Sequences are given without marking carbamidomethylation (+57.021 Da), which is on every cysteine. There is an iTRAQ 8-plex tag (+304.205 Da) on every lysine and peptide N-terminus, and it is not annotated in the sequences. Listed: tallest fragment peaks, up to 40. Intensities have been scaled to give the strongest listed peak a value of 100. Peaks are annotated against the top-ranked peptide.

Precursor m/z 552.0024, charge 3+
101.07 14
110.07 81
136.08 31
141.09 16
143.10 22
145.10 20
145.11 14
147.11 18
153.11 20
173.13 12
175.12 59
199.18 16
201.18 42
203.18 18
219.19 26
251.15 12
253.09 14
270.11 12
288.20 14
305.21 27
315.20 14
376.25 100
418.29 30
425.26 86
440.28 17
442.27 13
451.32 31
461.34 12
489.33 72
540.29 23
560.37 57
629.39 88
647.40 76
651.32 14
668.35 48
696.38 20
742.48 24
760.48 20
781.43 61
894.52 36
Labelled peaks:
- 101.07: imm Q
- 110.07: imm H
- 175.12: y(1)
- 251.15: HI internal
- 253.09: DH internal
- 288.20: y(2)
- 376.25: b(1)
- 425.26: y(3)
- 461.34: a(2)
- 489.33: b(2)
- 540.29: y(4)
- 560.37: b(3)
- 629.39: b(4)-H2O
- 647.40: b(4)
- 651.32: y(5)-NH3
- 668.35: y(5)
- 742.48: b(5)-H2O
- 760.48: b(5)
- 781.43: y(6)
- 894.52: y(7)
Proposed peptides:
  ALASILLQDHIR [high]
Formula: C67[13C]7H128N21[15N]O20
Calculated monoisotopic mass: 1652.9880 Da
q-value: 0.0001
Neutral mass: 1652.985 Da
Residues whose order the peaks leave open: none

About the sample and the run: The sample was prepared from Homo sapiens. The sample: material: uterosacral ligament connective tissue. The protease used was trypsin. The mass spectrometer used for acquisition was Q Exactive.